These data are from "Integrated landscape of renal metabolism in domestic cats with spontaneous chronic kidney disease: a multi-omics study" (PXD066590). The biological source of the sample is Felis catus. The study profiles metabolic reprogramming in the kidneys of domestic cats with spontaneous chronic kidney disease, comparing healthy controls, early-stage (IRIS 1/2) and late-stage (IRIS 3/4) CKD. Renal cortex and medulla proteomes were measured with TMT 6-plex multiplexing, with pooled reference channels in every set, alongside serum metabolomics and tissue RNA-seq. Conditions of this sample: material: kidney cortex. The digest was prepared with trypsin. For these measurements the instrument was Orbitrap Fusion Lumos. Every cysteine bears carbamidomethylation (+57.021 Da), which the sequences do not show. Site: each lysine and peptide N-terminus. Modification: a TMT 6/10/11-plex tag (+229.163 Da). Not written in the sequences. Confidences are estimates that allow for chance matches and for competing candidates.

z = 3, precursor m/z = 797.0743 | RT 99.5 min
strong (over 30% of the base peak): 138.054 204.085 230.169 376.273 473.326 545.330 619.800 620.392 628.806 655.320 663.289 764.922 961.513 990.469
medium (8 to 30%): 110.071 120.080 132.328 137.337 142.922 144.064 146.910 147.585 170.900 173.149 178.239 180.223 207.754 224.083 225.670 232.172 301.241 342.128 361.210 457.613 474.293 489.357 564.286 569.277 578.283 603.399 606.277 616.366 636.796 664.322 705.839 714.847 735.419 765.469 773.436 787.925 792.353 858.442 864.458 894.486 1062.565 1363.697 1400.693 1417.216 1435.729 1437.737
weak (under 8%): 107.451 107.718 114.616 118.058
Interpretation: REDGGYTFTATPEDFPK [0.99]
PTMs: only the fixed ones; Molecular formula: C102[13C]8H163N23[15N]2O34; Calculated mass: 2388.2003 Da; Mass error: +0.3 ppm; Organism: Felis catus; Order taken from the database: R1-F8
Peak assignments:
120.080 → imm(F)
230.169 → intact tag
342.128 → internal PED
376.273 → y1
473.326 → y2
569.277 → b8-H2O++
578.283 → b8++
619.800 → b9-H2O++
620.392 → y3
628.806 → b9++
655.320 → b10-H2O++
664.322 → b10++
705.839 → b11-H2O++
714.847 → b11++
735.419 → y4
864.458 → y5
961.513 → y6
990.469 → b7-H2O
1062.565 → y7
1363.697 → y10-H2O